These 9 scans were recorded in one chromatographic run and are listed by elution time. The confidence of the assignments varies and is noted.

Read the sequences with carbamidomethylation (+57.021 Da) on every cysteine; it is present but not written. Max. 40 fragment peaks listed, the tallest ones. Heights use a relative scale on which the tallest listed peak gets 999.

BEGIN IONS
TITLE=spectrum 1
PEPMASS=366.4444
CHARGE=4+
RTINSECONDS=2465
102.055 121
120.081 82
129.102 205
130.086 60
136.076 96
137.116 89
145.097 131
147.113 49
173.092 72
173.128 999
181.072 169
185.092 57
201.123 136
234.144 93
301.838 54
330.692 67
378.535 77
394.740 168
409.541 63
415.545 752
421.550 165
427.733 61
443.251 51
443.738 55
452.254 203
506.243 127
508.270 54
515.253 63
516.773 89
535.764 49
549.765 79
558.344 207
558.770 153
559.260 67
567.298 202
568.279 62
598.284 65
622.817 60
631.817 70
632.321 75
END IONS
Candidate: SLETEN(+0.98)RRLESK
Confidence: 99%
Competing matches: nothing close
Theoretical neutral mass: 1461.7423 Da
Bonds covered: 7 of 11
Labelled peaks: 102.055 imm E | 129.102 y1-H2O | 130.086 y1-NH3 | 147.113 y1 | 173.092 y3-H2O++ | 173.128 a2 | 201.123 b2 | 234.144 y2 | 301.838 y7+++ | 378.535 y9+++ | 394.740 y6++ | 421.550 y10+++ | 443.251 y7-H2O++ | 443.738 y7-NH3++ | 452.254 y7++ | 516.773 y8++ | 567.298 y9++ | 622.817 y10-H2O++ | 631.817 y10++ | 632.321 y10++ isotope

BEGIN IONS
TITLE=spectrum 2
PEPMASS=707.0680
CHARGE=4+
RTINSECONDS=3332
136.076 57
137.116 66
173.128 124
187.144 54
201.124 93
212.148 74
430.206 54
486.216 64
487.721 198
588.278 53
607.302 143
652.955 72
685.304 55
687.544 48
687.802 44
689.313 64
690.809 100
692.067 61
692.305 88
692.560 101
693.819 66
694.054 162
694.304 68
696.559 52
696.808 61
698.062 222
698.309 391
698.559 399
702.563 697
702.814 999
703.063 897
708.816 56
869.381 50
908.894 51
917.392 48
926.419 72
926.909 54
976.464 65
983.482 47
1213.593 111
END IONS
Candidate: RRDYYDRGYDRGYDDRDYYSR
Confidence: 60%
Competing matches: another sequence or form - 40%
Labelled peaks: 136.076 imm Y | 430.206 y6++ | 487.721 y7++ | 588.278 y4 | 652.955 y15+++ | 685.304 y5-H2O | 702.563 precursor-H2O++++ | 702.814 precursor-NH3++++ | 703.063 precursor-NH3++++ isotope | 869.381 b6 | 917.392 b14-H2O++ | 926.419 b14++

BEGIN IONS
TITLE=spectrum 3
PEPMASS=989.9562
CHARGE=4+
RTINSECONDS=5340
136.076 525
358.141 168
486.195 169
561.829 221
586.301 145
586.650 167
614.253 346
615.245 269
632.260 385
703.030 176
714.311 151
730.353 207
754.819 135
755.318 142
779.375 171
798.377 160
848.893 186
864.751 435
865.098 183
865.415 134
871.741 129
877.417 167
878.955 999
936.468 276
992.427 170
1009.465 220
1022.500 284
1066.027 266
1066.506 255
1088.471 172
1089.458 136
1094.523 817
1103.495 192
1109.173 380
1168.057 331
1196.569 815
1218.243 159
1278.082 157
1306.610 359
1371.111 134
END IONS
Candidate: QGSGSSQPMEVQEGYGFGSGDDPYSSAEPHVSGVKRSR
Confidence: 90%
Competing matches: nothing close
Theoretical neutral mass: 3955.7667 Da
Bonds covered: 13 of 37
Labelled peaks: 136.076 imm Y | 358.141 internal PME | 486.195 b6-H2O | 561.829 y10++ | 586.301 y16+++ | 614.253 b7-H2O | 615.245 b7-NH3 | 632.260 b7 | 714.311 internal PMEVQE | 878.955 y16++ | 936.468 y17++ | 1022.500 y19++ | 1066.027 y20++ | 1088.471 b11 | 1094.523 y21++ | 1109.173 y31+++ | 1168.057 y22++ | 1196.569 y23++ | 1278.082 y24++ | 1306.610 y25++ | 1371.111 y26++

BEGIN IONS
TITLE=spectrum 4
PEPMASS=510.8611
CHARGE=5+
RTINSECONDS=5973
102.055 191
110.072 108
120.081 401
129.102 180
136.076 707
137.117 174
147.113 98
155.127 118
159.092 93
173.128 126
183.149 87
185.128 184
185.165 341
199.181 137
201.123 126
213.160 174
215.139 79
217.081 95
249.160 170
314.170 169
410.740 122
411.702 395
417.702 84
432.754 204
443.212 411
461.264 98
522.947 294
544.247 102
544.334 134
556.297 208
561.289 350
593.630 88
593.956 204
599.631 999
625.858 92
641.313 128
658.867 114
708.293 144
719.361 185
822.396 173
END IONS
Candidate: LVSEDPIN(+0.98)DGEWHRVTALREGR
Confidence: 55%
Competing matches: another sequence or form - 45%
Labelled peaks: 102.055 imm E | 110.072 imm H | 159.092 imm W | 185.165 a2 | 213.160 b2 | 522.947 y13+++ | 561.289 y14+++ | 599.631 y15+++ | 641.313 b6

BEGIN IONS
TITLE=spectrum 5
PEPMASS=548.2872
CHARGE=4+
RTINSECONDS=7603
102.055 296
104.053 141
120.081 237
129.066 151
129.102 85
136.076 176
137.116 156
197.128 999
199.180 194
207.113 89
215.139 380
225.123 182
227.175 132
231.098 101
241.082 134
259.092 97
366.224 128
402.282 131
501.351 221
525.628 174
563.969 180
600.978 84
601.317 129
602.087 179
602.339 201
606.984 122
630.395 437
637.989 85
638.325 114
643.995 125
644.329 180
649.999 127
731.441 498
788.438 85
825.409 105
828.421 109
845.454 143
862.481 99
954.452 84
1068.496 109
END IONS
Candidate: EIEENSRLLEN(+0.98)MTEVVRK
Confidence: 55%
Competing matches: EIEEN(+0.98)SRLLENMTEVVRK - 35%; EIEENSRLLENMTEVVRK via the M+1 peak - 5%
Labelled peaks for the leading candidate: 102.055 a1 | 104.053 imm M | 129.102 y1-H2O | 199.180 internal LL-CO | 215.139 a2 | 225.123 b2-H2O | 227.175 internal LL | 231.098 internal TE | 241.082 internal EE-H2O | 259.092 internal EE | 366.224 y6++ | 402.282 y3 | 501.351 y4 | 563.969 y14+++ | 601.317 y10-H2O++ | 606.984 y15+++ | 630.395 y5 | 649.999 y16+++ | 731.441 y6 | 845.454 y14++ | 862.481 y7 | 954.452 b8-NH3

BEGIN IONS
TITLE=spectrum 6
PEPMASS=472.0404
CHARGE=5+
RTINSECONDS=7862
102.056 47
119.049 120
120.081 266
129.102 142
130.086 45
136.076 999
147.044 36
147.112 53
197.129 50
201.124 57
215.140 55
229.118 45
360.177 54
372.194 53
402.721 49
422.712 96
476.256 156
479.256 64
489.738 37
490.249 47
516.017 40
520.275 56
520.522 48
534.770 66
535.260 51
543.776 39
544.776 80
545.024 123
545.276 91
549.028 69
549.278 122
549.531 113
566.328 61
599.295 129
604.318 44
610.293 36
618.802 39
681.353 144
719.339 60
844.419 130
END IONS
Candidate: YDGRFKDIFQEIYDKQYK
Confidence: 90%
Competing matches: nothing close
Theoretical neutral mass: 2355.1535 Da
Bonds covered: 6 of 17
Labelled peaks: 102.056 imm E | 120.081 imm F | 129.102 y1-H2O | 130.086 y1-NH3 | 136.076 imm Y | 147.112 y1 | 201.124 internal DI-CO | 229.118 internal DI | 422.712 y6++ | 479.256 y7++ | 489.738 b8-NH3++ | 520.275 internal IYDK | 534.770 y8-H2O++ | 535.260 y8-NH3++ | 543.776 y8++ | 566.328 y4 | 599.295 y9-NH3++ | 681.353 y5 | 844.419 y6

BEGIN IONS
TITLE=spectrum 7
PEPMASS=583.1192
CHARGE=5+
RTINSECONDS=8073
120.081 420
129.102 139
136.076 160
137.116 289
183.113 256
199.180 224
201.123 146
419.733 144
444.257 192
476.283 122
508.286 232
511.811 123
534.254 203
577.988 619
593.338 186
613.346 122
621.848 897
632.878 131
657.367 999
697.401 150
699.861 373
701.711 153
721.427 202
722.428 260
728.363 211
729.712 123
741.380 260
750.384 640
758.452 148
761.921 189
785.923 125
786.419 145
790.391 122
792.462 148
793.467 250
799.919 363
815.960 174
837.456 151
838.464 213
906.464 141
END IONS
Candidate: LGRLEGVCERLDTVAGGLQGLREGLSR
Confidence: 90%
Competing matches: nothing close
Theoretical neutral mass: 2910.5458 Da
Bonds covered: 8 of 26
Labelled peaks: 183.113 internal TV-H2O | 201.123 internal TV | 444.257 y8++ | 508.286 y9++ | 593.338 y11++ | 621.848 y12++ | 657.367 y13++ | 699.861 b12++ | 729.712 y20+++ | 741.380 b13-H2O++ | 750.384 b13++ | 799.919 b14++

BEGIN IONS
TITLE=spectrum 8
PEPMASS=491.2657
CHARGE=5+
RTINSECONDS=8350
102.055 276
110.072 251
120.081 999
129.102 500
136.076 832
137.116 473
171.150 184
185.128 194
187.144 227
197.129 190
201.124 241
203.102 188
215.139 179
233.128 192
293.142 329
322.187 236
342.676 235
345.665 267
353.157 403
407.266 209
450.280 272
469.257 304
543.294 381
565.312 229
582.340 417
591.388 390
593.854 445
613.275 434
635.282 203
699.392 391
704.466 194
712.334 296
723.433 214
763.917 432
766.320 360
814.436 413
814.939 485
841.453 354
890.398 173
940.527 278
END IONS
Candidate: SQHPYVLTEDTLKVYLN(+0.98)KFR
Confidence: 99%
Competing matches: nothing close
Theoretical neutral mass: 2451.2798 Da
Bonds covered: 11 of 19
Labelled peaks: 102.055 imm E | 110.072 imm H | 120.081 imm F | 136.076 imm Y | 187.144 internal LT-CO | 197.129 internal LT-H2O | 215.139 internal LT | 322.187 y2 | 353.157 b3 | 450.280 y3 | 543.294 y13+++ | 565.312 y4 | 613.275 b5 | 699.392 y11++ | 712.334 b6 | 763.917 y12++ | 814.436 y13++ | 814.939 y13++ isotope | 841.453 y6 | 940.527 y7

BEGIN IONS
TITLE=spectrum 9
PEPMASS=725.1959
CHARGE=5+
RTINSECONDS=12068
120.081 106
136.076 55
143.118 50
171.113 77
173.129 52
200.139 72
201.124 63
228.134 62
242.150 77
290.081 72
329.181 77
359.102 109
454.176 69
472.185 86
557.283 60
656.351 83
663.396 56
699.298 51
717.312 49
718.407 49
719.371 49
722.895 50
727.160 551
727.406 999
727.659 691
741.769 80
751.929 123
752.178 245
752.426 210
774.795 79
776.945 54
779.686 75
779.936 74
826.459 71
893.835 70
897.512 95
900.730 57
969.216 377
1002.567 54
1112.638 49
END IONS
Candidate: ECSLQVPEDELVSTLKQLVSEKLNVPVRQQR
Confidence: 90%
Competing matches: nothing close
Theoretical neutral mass: 3620.9196 Da
Bonds covered: 8 of 30
Labelled peaks: 290.081 b2 | 329.181 internal SLQ | 359.102 b3-H2O | 472.185 b4-H2O | 699.298 b6-H2O | 717.312 b6 | 718.407 y12-H2O++ | 727.406 y12++ | 741.769 y19+++ | 774.795 y20+++ | 776.945 y13++ | 893.835 y23+++ | 897.512 y15++ | 969.216 y25+++

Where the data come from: The sample is from Homo sapiens. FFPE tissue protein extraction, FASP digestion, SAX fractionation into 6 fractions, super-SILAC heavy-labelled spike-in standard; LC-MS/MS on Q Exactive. The sample: material: prostate tissue, FFPE radical prostatectomy; extract: whole cell protein extract, FASP digest; method: super-SILAC spike-in, SAX fractionation, Q Exactive. The protein sample was treated with trypsin for digestion. Precursors were fragmented using HCD.